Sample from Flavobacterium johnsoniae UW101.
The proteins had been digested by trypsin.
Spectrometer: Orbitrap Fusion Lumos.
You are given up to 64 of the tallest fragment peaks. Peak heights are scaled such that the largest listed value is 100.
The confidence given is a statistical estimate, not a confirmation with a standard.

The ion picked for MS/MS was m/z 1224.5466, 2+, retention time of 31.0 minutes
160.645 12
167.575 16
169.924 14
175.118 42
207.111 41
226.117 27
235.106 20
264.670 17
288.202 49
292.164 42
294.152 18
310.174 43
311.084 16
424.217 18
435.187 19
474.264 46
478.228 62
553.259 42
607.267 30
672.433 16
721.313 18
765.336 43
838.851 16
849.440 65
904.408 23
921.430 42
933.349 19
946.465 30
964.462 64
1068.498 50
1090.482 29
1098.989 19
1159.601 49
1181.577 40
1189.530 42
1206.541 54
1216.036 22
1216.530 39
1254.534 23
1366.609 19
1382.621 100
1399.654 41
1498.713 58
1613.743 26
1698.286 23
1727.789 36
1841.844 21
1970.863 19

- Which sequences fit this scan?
  AYKDENNDVW[Dioxidation]LFRPDENYK 90%

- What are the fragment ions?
  a2: 207.111
b2: 235.106
y2-H2O: 292.164
y2: 310.174
y3: 424.217
b4: 478.228
y4: 553.259
b5: 607.267
b6: 721.313
y6: 765.336
y7-NH3: 904.408
y7: 921.430
b8-NH3: 933.349
y8: 1068.498
y17-NH3++: 1098.989
y9: 1181.577
precursor-NH3++: 1216.036
precursor-NH3++ 13C: 1216.530
y10-NH3: 1382.621
y10: 1399.654
y11: 1498.713
y12: 1613.743
y13: 1727.789
y14: 1841.844
y15: 1970.863

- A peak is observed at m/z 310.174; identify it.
  mz=310.174; ion=y2; description=the last 2 residues (YK), charge 1+

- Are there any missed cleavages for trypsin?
  1 (after K3).

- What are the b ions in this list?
  b2, b4, b5 and b6.